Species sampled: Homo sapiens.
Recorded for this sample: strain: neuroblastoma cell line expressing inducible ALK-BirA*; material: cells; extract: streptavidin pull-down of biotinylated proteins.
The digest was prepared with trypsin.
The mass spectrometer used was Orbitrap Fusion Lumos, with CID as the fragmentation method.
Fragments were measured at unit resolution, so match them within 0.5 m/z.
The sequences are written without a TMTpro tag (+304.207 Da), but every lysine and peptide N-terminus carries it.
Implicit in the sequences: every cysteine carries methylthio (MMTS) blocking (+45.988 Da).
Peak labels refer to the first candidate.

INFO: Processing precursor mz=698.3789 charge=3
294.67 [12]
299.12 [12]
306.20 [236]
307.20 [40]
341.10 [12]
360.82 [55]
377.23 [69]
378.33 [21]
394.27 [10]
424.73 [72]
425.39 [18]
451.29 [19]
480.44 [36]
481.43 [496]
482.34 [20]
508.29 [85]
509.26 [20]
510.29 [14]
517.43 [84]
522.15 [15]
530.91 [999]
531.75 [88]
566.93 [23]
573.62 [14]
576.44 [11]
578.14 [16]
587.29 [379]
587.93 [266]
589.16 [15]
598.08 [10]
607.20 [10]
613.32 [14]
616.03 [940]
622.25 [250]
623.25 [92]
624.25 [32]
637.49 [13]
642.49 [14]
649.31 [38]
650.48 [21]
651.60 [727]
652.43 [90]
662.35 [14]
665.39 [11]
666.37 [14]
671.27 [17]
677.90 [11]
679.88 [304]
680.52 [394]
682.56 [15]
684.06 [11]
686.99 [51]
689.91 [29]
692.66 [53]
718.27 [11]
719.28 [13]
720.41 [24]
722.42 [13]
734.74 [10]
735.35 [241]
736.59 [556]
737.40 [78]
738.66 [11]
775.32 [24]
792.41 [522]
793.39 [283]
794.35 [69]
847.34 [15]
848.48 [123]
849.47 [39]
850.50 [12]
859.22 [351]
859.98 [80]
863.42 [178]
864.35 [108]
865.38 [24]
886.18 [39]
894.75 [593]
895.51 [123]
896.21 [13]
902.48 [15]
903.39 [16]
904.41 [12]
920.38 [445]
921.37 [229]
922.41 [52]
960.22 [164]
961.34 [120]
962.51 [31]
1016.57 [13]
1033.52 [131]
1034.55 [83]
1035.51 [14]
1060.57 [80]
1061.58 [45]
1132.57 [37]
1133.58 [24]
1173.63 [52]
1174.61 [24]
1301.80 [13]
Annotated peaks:
m/z 306.20: y2 +MR
m/z 377.23: y3 +A
m/z 508.29: y4 +M
m/z 622.25: y5 +N
m/z 735.35: y6 +I
m/z 792.41: y7 +G
m/z 863.42: y8 +A
m/z 920.38: y9 +G
m/z 1033.52: y10 +I
m/z 517.43: y10(2+)
m/z 1132.57: y11 +V
m/z 566.93: y11(2+)
m/z 649.31: b4
m/z 720.41: b5 +A
m/z 848.48: b6 +Q
m/z 481.43: b7(2+) +I
m/z 1060.57: b8 +V
m/z 530.91: b8(2+)
m/z 1173.63: b9 +I
m/z 587.29: b9(2+)
m/z 616.03: b10(2+) +G
m/z 651.60: b11(2+) +A
m/z 679.88: b12(2+) +G
m/z 736.59: b13(2+) +I
m/z 859.22: b15(2+) +NM
m/z 894.75: b16(2+) +A
m/z 960.22: b17(2+) +M
m/z 775.32: y7-NH3
m/z 509.26: y4 M+1
m/z 650.48: b4 M+1
m/z 849.47: b6 M+1
m/z 864.35: y8 M+1
m/z 921.37: y9 M+1
m/z 1034.55: y10 M+1
m/z 1061.58: b8 M+1
m/z 1133.58: y11 M+1
m/z 1174.61: b9 M+1
Proposed peptides:
  TGDAAQIVIGAGINMAMR, confident
PTMs: only the fixed ones; Formula: C82[13C]7H154N24[15N]2O27S2; Calculated monoisotopic mass: 2092.1094 Da; Precursor mass error: +2.6 ppm; Matched intensity: 76%; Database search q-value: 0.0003; Source protein: Bifunctional ligase/repressor BirA (birA, P06709); Residues: 195-212; Taxon: Escherichia coli; Measured neutral mass: 2092.115 Da; Residues whose order the peaks leave open: T1-A4